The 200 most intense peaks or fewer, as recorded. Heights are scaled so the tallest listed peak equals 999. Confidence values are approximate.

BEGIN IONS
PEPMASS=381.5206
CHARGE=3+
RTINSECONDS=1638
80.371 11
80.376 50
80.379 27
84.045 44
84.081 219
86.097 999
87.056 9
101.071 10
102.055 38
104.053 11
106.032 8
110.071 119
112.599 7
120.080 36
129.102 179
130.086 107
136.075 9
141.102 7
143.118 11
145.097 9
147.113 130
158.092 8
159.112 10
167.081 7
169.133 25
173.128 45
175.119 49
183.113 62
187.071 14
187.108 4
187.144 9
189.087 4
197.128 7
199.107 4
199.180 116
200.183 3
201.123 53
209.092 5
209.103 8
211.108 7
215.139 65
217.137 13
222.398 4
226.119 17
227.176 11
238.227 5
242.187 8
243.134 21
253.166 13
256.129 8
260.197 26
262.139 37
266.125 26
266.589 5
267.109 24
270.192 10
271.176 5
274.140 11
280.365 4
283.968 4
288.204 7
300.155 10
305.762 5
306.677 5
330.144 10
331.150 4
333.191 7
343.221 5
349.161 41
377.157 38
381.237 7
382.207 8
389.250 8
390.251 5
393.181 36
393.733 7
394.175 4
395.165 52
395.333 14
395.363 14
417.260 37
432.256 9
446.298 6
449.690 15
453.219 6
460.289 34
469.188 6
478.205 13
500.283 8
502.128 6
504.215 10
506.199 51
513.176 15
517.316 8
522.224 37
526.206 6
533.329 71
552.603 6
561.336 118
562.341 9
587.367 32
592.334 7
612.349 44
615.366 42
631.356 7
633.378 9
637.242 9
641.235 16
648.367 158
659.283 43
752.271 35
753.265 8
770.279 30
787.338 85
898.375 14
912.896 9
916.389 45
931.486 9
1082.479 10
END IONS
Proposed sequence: LLEGAHEMDK (prob. 99%)
Modified residues: none; Chemical formula: C48H79N13O17S; Precursor mass error: -3.3 ppm; Matched intensity: 61%; Protein match: Glucose-6-phosphate isomerase (G4VPH5); Order not fixed by the main ion series: G4-A5
Peak labels:
| m/z | ion |
|---|---|
| 84.045 | E-H2O immonium |
| 84.081 | K-NH3 immonium |
| 86.097 | L/I immonium |
| 102.055 | E immonium |
| 104.053 | M immonium |
| 110.071 | H immonium |
| 129.102 | y1-H2O |
| 130.086 | y1-NH3 |
| 147.113 | y1 |
| 187.071 | internal EG |
| 199.180 | a2 |
| 200.183 | a2 iso1 |
| 209.103 | internal AH |
| 215.139 | internal LE-CO |
| 227.176 | b2 |
| 243.134 | internal LE |
| 262.139 | y2 |
| 266.125 | internal GAH |
| 267.109 | internal HE |
| 300.155 | internal LEG |
| 330.144 | y5++ |
| 393.181 | y3 |
| 394.175 | y7++ |
| 395.165 | internal EGAH |
| 449.690 | y8-H2O++ |
| 469.188 | internal AHEM |
| 504.215 | y4-H2O |
| 513.176 | internal HEMD |
| 522.224 | y4 |
| 659.283 | y5 |
| 787.338 | y7 |
| 898.375 | y8-H2O |
| 916.389 | y8 |

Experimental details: The sample is from Schistosoma mansoni. Conditions of this sample: material: esophageal fragment of adult worm; time: adult, 45 days after mouse infection. Digestion enzyme: trypsin. Measured on Q Exactive HF.